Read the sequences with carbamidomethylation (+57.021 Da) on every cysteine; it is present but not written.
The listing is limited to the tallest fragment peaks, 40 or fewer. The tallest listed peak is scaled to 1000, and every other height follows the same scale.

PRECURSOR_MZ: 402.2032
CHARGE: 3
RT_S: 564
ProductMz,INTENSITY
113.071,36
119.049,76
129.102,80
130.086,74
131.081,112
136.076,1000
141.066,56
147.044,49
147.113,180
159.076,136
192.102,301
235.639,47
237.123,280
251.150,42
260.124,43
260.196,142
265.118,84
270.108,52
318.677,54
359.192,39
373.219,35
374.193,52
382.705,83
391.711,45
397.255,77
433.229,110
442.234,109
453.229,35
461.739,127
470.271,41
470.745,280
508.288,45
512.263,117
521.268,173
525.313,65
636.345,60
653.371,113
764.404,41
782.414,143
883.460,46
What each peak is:
- 129.102: y1-H2O
- 130.086: y1-NH3
- 131.081: internal TG-CO
- 136.076: Imm-Y
- 141.066: internal TG-H2O
- 147.113: y1
- 159.076: internal TG
- 237.123: a2
- 251.150: internal HL
- 260.124: internal TGT
- 260.196: y2
- 265.118: b2
- 318.677: y5-NH3++
- 382.705: y6-H2O++
- 391.711: y6++
- 397.255: y3
- 433.229: y7-H2O++
- 442.234: y7++
- 461.739: y8-H2O++
- 470.745: y8++
- 508.288: y4-NH3
- 512.263: y9-H2O++
- 521.268: y9++
- 525.313: y4
- 636.345: y5-NH3
- 653.371: y5
- 764.404: y6-H2O
- 782.414: y6
- 883.460: y7
Potential peptides:
  YTGTEQQHLK 0.99
Formula: C52H81N15O18
Calculated monoisotopic mass: 1203.5884 Da
Error: -0.5 ppm
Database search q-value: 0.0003

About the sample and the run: Metaproteomic analysis of biological traces recovered from historical garments to identify proteins from humans, microbes and other organisms. Thirteen textile samples were analysed. Recorded for this sample: material: biological traces on historical clothing; extract: SDS-PAGE single band, trypsin digest. The peptides result from digestion with trypsin. Instrument | Orbitrap Astral.